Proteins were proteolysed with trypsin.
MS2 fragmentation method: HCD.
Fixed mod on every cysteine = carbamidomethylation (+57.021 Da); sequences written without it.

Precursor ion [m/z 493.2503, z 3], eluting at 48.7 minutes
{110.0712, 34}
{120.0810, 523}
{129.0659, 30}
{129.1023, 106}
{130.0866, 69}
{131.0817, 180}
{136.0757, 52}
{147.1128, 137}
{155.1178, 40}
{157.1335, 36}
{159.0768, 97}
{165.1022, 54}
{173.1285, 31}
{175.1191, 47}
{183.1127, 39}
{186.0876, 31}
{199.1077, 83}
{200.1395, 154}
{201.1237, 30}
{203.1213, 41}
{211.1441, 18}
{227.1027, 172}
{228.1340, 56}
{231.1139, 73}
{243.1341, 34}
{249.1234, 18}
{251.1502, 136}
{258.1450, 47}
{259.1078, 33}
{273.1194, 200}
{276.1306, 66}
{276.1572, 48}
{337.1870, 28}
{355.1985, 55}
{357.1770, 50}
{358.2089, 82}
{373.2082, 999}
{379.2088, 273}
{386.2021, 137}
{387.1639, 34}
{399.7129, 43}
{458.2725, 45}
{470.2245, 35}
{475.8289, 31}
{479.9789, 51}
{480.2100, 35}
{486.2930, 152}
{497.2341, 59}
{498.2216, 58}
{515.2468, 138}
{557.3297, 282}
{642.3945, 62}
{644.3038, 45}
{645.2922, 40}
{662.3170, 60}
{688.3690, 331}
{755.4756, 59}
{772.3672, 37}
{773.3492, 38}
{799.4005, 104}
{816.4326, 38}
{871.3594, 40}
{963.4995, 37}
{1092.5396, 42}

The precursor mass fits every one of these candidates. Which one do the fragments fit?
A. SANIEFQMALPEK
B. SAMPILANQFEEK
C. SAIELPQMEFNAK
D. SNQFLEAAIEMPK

A, which is SANIEFQMALPEK. How many b and y ions does each candidate match? 14 for A, 4 for B, 2 for C and 2 for D.

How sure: confident
Fragment annotation:
y1 +K: 147.1128
y2 +E: 276.1572
y3 +P: 373.2082
y4 +L: 486.2930
y5 +A: 557.3297
y6 +M: 688.3690
y7 +Q: 816.4326
y8 +F: 963.4995
y9 +E: 1092.5396
b2 +SA: 159.0768
b3 +N: 273.1194
b4 +I: 386.2021
b5 +E: 515.2468
b6 +F: 662.3170
y1-H2O: 129.1023
y1-NH3: 130.0866
y2-H2O: 258.1450
y3-H2O: 355.1985
y7-NH3: 799.4005
y7-H2O(2+): 399.7129
b5-H2O: 497.2341
b5-NH3: 498.2216
b6-H2O: 644.3038
b6-NH3: 645.2922
b7-H2O: 772.3672
b7-NH3: 773.3492
a2: 131.0817
a4: 358.2089
int. AN: 186.0876
int. PE-CO: 199.1077
int. NI-CO: 200.1395
int. LP: 211.1441
int. PE: 227.1027
int. NI: 228.1340
int. IE: 243.1341
int. NIE: 357.1770
Imm-F: 120.0810